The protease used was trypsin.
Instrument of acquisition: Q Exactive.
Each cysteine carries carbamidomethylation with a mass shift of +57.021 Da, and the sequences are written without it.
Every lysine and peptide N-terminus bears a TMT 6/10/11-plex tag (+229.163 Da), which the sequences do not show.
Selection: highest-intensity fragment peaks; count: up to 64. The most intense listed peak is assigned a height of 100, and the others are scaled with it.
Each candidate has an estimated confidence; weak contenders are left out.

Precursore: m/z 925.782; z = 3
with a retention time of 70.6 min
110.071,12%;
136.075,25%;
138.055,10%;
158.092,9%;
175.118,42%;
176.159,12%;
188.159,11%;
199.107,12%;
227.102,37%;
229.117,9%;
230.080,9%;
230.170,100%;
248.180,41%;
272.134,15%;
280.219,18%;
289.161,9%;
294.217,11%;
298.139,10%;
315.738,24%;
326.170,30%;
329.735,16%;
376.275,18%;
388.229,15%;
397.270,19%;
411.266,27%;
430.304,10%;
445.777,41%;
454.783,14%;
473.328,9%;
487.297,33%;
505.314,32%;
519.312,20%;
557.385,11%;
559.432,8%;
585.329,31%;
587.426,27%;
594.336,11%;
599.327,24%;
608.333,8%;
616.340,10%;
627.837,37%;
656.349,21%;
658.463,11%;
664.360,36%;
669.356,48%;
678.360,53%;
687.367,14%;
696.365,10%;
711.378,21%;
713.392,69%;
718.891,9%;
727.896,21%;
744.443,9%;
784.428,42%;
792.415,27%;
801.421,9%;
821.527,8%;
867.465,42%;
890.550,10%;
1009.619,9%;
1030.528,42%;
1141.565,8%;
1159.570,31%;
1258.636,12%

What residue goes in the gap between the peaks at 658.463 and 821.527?
For a gap of 163.064, the match is tyrosine (Y), with residue mass 163.063.

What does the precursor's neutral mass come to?
Evaluating 3 × (m/z − 1.00728) gives 2774.324 Da.

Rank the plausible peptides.
KAYS[Phospho]FCGTVEYM[Oxidation]APEVVNR [0.98]

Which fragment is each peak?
{"136.075": "imm. Y", "158.092": "y_1-NH3", "175.118": "y_1", "199.107": "internal PE-CO", "227.102": "internal PE", "229.117": "internal VE", "230.170": "tag ion", "272.134": "y_2-NH3", "289.161": "y_2", "294.217": "b_1^2", "298.139": "internal APE", "326.170": "internal PEV", "329.735": "b_2^2", "388.229": "y_3", "411.266": "b_3^2", "445.777": "b_4-H3PO4^2", "487.297": "y_4", "519.312": "b_5-H3PO4^2", "559.432": "a_1", "587.426": "b_1", "616.340": "y_5", "627.837": "b_7-H3PO4^2", "658.463": "b_2", "678.360": "b_8-H3PO4^2", "696.365": "y_6-NH3", "713.392": "y_6", "727.896": "b_9-H3PO4^2", "784.428": "y_7", "792.415": "b_10-H3PO4^2", "821.527": "b_3", "867.465": "y_8-CH4SO", "890.550": "b_4-H3PO4", "1030.528": "y_9-CH4SO", "1159.570": "y_10-CH4SO", "1258.636": "y_11-CH4SO"}

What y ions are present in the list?
y1, y2, y3, y4, y5, y6 and y7.